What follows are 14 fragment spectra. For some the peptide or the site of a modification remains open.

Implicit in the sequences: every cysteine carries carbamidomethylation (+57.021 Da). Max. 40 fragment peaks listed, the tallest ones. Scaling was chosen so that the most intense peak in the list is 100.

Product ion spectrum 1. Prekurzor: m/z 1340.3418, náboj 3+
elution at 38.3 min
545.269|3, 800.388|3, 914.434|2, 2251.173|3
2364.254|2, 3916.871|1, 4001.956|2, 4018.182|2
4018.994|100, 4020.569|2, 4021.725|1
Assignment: SHNSLSSGSSLSDEAPVLPNTTPDLLLVTTANPSAPGTDR
Confidence: weak
Annotation: y5+ at 545.27, y8+ at 800.39, y9+ at 914.43, y22+ at 2251.17, y23+ at 2364.25, precursor+ at 4018.99

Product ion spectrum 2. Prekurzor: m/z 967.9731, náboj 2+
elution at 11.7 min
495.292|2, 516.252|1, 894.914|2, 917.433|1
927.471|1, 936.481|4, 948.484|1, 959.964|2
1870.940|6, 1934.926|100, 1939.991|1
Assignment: LAAELNHAQESM[Oxidation]EGYKK
Confidence: weak
Annotation: y4+ at 495.29, b9+ at 948.48, b16++ at 894.91, precursor+ at 1934.93

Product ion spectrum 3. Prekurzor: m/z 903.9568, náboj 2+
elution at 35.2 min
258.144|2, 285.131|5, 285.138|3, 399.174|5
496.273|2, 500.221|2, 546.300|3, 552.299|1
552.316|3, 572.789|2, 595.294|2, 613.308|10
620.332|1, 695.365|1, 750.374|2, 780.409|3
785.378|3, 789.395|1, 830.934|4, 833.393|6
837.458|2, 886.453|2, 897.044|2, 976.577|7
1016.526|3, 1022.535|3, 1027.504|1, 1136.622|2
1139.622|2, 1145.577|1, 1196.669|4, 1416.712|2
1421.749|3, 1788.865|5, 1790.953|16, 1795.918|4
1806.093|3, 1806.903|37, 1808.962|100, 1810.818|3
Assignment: FHNLCLLEAYNWVK
Confidence: strong
Modifications: only the fixed ones
Intensity explained: 23%
Protein match: Dual specificity protein phosphatase 14 (Dusp14, Q9JLY7)
Annotation: y4+ at 546.30, y6+ at 780.41, y8+ at 1022.54, b2+ at 285.13, b3+ at 399.17, b6+ at 785.38, b8+ at 1027.50, precursor+ at 1806.90

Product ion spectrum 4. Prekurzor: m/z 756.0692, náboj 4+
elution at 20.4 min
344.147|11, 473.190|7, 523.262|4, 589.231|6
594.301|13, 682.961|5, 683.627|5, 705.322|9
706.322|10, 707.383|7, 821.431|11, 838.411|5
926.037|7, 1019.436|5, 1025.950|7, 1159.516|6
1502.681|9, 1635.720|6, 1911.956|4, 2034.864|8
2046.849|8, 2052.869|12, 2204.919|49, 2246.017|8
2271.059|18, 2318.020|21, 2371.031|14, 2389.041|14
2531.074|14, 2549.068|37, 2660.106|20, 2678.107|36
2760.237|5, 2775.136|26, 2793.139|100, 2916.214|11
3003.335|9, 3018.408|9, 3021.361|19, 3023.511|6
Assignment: DLDECALGTHNCSEAETCHNIQGSFR
Confidence: strong
Modifications: only the fixed ones
Intensity explained: 70%
Protein match: Fibulin-2 (Fbln2, P37889)
Annotation: y5+ at 594.30, y6+ at 707.38, y7+ at 821.43, y14+ at 1635.72, y17+ at 2046.85, y17+++ at 682.96, y19+ at 2204.92, y20+ at 2318.02, y20++ at 1159.52, y21+ at 2389.04, y22+ at 2549.07, y23+ at 2678.11, y24+ at 2793.14, b3+ at 344.15, b4+ at 473.19, y21-H2O+ at 2371.03, y22-H2O+ at 2531.07, y23-H2O+ at 2660.11, y24-H2O+ at 2775.14

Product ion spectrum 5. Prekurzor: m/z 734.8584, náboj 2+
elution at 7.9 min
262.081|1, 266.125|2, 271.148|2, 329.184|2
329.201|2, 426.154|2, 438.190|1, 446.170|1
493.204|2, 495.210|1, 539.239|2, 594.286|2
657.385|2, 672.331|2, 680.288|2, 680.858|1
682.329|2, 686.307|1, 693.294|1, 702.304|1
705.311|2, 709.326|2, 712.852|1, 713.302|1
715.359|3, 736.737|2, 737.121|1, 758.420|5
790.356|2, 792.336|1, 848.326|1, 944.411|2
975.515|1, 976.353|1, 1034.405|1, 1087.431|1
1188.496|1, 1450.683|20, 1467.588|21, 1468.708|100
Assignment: QHCVADTATRPGR
Confidence: strong
Modifications: only the fixed ones
Intensity explained: 54%
Protein match: Prolyl 3-hydroxylase 3 (P3h3, Q8CG70)
Annotation: y6+ at 657.39, y7+ at 758.42, b2+ at 266.13, b3+ at 426.15, precursor+ at 1468.71

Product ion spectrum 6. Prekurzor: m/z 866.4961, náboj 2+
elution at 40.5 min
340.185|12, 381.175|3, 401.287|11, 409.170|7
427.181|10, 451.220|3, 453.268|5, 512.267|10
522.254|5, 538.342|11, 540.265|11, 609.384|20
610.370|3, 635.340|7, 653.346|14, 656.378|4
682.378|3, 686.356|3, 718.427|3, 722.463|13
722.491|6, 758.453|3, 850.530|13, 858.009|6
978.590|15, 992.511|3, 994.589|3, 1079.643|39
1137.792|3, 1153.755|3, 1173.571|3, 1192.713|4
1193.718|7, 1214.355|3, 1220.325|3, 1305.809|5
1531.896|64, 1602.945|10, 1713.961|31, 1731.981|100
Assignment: EAPELITQQLAHLLR
Confidence: very strong
Modifications: none
Intensity explained: 79%
Protein match: Protein prune homolog 2 (Prune2, Q52KR3)
Annotation: y3+ at 401.29, y4+ at 538.34, y5+ at 609.38, y6+ at 722.46, y7+ at 850.53, y8+ at 978.59, y9+ at 1079.64, y10+ at 1192.71, y11+ at 1305.81, y13+ at 1531.90, y14+ at 1602.95, b4+ at 427.18, b5+ at 540.27, b6+ at 653.35, b4-H2O+ at 409.17, b5-H2O+ at 522.25, b6-H2O+ at 635.34, b9-H2O+ at 992.51, precursor+ at 1731.98, int(PEL) at 340.19, int(PELI) at 453.27, int(PELITQ) at 682.38

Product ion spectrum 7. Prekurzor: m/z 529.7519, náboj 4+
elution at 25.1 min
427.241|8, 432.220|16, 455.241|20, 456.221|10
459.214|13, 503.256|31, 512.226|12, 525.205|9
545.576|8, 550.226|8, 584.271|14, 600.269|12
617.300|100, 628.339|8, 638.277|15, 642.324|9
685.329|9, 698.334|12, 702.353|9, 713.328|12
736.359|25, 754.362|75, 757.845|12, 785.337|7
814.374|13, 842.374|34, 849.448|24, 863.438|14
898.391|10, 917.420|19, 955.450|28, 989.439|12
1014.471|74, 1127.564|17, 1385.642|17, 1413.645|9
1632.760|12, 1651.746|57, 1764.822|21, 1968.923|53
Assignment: FGFLHEEELPYHNAAADR
Confidence: very strong
Modifications: none
Intensity explained: 68%
Protein match: USP6 N-terminal-like protein (Usp6nl, Q80XC3)
Annotation: y4+ at 432.22, y5+ at 503.26, y6+ at 617.30, y7+ at 754.36, y8+ at 917.42, y8++ at 459.21, y9+ at 1014.47, y10+ at 1127.56, y12+ at 1385.64, y13++ at 757.85, y14+ at 1651.75, y15+ at 1764.82, y17+ at 1968.92, b8+ at 989.44, y6-NH3+ at 600.27, b7-H2O+ at 842.37, int(GFLH) at 455.24, int(PYHN) at 512.23

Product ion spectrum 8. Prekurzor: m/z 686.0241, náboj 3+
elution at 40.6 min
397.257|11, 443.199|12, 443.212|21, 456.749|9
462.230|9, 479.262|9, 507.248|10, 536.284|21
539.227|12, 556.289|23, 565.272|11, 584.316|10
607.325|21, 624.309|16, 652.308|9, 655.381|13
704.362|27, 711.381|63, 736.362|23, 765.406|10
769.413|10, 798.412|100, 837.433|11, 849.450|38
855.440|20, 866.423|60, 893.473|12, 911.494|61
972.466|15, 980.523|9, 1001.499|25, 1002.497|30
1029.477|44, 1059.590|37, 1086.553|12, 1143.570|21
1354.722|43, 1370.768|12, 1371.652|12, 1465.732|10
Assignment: no confident match

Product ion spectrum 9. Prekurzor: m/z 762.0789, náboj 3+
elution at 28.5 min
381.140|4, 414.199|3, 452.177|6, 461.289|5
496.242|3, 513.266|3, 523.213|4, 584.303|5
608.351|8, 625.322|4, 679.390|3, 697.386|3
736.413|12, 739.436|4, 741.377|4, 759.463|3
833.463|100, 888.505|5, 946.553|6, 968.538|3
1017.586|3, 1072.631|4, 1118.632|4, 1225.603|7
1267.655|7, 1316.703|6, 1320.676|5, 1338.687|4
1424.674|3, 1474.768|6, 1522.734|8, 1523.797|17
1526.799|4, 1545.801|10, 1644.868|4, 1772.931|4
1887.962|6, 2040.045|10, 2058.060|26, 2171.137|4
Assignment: none found

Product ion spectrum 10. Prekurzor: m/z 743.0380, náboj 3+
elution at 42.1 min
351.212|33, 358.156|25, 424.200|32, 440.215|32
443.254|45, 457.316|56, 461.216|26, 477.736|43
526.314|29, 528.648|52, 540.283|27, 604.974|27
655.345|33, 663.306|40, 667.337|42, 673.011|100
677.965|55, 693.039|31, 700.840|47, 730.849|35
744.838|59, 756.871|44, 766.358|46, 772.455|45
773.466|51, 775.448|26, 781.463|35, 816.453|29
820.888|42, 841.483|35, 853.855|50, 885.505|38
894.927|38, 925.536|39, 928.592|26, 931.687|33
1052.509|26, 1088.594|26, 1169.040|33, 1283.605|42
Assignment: no confident match

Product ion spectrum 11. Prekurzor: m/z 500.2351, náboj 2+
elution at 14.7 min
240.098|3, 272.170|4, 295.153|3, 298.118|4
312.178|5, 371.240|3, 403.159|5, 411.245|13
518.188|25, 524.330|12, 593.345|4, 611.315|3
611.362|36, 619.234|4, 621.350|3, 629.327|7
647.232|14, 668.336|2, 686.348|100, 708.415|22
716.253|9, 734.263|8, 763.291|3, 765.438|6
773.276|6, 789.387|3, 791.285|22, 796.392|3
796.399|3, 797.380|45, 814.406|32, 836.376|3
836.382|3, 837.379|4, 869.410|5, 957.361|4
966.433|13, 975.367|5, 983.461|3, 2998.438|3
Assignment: no reliable match

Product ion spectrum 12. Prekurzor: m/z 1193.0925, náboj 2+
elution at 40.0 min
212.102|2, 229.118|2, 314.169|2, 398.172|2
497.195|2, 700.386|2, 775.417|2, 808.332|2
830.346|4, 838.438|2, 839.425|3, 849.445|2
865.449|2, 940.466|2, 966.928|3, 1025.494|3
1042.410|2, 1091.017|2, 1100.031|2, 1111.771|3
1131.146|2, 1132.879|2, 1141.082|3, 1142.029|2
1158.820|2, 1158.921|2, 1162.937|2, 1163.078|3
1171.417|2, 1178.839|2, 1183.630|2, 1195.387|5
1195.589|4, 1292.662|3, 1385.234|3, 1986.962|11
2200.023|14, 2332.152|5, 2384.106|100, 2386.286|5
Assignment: unidentified

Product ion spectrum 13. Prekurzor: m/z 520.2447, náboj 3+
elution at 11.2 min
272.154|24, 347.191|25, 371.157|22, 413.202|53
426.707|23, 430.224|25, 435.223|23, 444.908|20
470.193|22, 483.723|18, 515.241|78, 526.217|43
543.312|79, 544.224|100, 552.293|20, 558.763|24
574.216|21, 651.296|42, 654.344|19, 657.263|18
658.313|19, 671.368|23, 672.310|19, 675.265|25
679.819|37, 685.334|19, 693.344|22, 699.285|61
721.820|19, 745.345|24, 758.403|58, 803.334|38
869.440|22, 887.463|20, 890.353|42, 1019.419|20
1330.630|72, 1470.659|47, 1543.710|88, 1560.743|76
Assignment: none found

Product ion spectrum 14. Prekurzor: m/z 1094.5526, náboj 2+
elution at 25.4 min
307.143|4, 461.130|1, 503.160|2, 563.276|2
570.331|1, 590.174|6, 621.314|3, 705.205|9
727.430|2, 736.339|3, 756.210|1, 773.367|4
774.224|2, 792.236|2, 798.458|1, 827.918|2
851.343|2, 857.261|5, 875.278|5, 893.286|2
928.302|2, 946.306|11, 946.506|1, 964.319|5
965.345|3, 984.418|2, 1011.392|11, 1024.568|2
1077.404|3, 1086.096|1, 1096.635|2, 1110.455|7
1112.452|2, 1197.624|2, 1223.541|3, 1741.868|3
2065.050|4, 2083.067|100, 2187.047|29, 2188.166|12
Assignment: unassigned

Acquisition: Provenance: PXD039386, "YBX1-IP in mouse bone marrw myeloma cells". Source organism: Mus musculus. Proteins interacting with YBX1 were immunoprecipitated from total lysate of mouse bone marrow myeloma cells using a YBX1 antibody and identified by mass spectrometry. Conditions of this sample: material: bone marrow myeloma cells; treatment: immunoprecipitation with anti-YBX1 antibody; extract: YBX1 immunoprecipitate, in-gel trypsin digest. The sample was digested using trypsin. The mass spectrometer used was Q Exactive HF, with CID as the fragmentation method.